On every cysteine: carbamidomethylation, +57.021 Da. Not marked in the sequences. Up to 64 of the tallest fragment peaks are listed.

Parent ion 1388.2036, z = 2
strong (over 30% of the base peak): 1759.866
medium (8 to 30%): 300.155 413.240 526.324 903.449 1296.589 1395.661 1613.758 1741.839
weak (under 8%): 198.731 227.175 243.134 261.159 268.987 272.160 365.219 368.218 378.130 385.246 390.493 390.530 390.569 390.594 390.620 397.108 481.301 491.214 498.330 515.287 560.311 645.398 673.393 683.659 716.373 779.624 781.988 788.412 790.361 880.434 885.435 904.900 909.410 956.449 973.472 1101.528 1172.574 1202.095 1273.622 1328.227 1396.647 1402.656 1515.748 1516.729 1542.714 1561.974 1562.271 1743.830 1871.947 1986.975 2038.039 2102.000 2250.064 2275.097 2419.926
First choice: LGELLFDDIPFLETAQQEHDVFAK, 99%
Modifications: none
Theoretical neutral mass: 2774.3803 Da
Mass error: +4.4 ppm
Bond coverage: 15 of 23
Source protein: Arginine deiminase (arcA, A0AAE6IX00)
Position in protein: 33-56
Residues whose order the peaks leave open: L1-E3, P10-F11, Q17-E18, H19-V21, F22-K24
Fragment matches: y15+ at 1759.866, b3+ at 300.155, b4+ at 413.240, b8+ at 903.449, y15-H2O+ at 1741.839, b5+ at 526.324, y11+ at 1273.622, y6+ at 716.373, y12+ at 1402.656, a5+ at 498.330, internal LFDD at 491.214, internal LL at 227.175, internal FDD at 378.130, y19+ at 2250.064, a4+ at 385.246, y13+ at 1515.748, y15++ at 880.434, y8-NH3+ at 956.449, y8+ at 973.472, b7+ at 788.412, b8-H2O+ at 885.435, b6+ at 673.393, y3+ at 365.219, y9+ at 1101.528, y10+ at 1172.574, internal EL at 243.134, internal LF at 261.159, a6+ at 645.398, a3+ at 272.160

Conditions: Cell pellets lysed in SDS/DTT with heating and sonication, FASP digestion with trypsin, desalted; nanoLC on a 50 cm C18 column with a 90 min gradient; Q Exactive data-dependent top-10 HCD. Conditions of this sample: organism: Treponema phagedenis; material: cell pellet. Proteolytic enzyme: trypsin. The data come from Q Exactive.